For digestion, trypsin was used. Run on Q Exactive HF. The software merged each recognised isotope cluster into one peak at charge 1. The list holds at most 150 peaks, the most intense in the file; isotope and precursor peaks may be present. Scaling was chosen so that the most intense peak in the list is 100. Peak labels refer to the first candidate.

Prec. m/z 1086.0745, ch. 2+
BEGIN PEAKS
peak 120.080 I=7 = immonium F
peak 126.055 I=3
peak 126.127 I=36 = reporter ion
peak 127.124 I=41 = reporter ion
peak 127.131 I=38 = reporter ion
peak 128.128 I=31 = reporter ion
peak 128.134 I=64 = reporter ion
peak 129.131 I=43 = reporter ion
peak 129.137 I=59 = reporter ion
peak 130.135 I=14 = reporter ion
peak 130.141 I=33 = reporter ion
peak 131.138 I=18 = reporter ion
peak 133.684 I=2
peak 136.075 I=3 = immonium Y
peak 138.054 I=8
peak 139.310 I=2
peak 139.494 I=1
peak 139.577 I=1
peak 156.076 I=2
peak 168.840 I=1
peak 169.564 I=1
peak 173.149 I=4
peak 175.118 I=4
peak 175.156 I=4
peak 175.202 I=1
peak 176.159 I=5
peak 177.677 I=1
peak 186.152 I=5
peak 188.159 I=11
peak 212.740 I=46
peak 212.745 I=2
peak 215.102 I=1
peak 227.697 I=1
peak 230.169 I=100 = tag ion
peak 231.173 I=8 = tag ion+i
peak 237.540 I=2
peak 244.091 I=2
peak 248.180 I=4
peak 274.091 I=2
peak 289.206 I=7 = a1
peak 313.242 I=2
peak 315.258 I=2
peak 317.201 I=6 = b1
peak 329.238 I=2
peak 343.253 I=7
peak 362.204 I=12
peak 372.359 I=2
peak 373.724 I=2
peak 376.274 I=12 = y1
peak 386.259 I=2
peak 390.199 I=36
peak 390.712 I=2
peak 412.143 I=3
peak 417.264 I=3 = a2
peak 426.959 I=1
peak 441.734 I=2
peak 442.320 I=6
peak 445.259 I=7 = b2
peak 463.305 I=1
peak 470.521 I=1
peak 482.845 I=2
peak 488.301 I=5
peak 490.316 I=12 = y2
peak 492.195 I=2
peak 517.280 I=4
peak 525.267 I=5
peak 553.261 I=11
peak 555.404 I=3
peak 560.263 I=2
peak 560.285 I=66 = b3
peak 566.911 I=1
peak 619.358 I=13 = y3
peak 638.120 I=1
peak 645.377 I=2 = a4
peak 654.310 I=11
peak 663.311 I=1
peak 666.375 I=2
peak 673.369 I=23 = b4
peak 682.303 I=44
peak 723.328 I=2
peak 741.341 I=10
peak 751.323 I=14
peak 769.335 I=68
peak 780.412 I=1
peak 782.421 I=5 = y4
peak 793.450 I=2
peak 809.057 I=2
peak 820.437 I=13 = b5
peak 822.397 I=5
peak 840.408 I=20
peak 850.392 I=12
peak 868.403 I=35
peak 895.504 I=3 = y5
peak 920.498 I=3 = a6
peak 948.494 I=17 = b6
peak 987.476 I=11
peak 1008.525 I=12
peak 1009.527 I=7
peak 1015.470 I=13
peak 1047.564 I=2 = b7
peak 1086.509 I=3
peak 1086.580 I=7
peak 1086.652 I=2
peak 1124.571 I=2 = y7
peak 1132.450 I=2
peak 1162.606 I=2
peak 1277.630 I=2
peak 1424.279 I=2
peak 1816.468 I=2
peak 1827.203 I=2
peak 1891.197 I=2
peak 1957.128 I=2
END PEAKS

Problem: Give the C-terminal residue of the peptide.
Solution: K (lysine).

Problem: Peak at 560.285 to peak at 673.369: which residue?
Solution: Difference 113.084, in line with leucine or isoleucine (L/I) (residue mass 113.084).

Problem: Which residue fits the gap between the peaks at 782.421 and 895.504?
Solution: The gap equals 113.083 and corresponds to leucine or isoleucine (L/I), which has a residue mass of 113.084.

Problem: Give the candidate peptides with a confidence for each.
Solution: [+229.1629]-SQDLFQVNDLYENK[+229.1629] (confidence 99%)

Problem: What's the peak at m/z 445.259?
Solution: The peak at m/z 445.259 belongs to b2, i.e. the first 2 residues (SQ), charge 1+.